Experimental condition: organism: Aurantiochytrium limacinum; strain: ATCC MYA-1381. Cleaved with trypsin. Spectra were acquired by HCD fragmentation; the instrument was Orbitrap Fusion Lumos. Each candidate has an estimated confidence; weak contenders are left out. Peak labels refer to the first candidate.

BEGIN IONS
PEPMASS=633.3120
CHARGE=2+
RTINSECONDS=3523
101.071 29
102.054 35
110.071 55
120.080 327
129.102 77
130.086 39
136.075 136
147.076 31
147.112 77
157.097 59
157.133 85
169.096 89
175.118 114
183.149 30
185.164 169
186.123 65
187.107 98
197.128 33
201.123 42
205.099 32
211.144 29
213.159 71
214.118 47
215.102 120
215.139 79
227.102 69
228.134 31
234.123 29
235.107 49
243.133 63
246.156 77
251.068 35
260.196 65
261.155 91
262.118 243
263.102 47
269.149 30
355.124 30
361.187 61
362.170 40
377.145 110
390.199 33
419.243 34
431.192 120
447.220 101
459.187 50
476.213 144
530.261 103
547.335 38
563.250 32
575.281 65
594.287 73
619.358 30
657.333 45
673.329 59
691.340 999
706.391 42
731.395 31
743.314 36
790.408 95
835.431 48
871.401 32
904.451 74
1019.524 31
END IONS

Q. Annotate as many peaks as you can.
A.
ion	m/z
y7	691.340
imm. F	120.080
int. FN	262.118
b4	476.213
int. PFGE	431.192
b2	215.102
int. DFN	377.145
y5	447.220
a2	187.107
y8	790.408
y3	261.155
y1-H2O	129.102
y1	147.112
y9	904.451
y6	594.287
y2-H2O	186.123
b5	575.281
int. FNV	361.187
y7-H2O	673.329
b4-NH3	459.187
int. DF-CO	235.107
int. DF	263.102
int. NV	214.118
b3	362.170
y1-NH3	130.086
imm. E	102.054
y4	390.199
int. VP	197.128
int. FN-CO	234.123

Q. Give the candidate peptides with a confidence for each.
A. VDFNVPFGEGGK
Estimated probability: 99%
Next best: nothing close

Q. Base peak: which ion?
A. You are looking at y7 at m/z 691.340, which corresponds to the last 7 residues (PFGEGGK), charge 1+.

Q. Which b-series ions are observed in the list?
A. b2, b3, b4 and b5.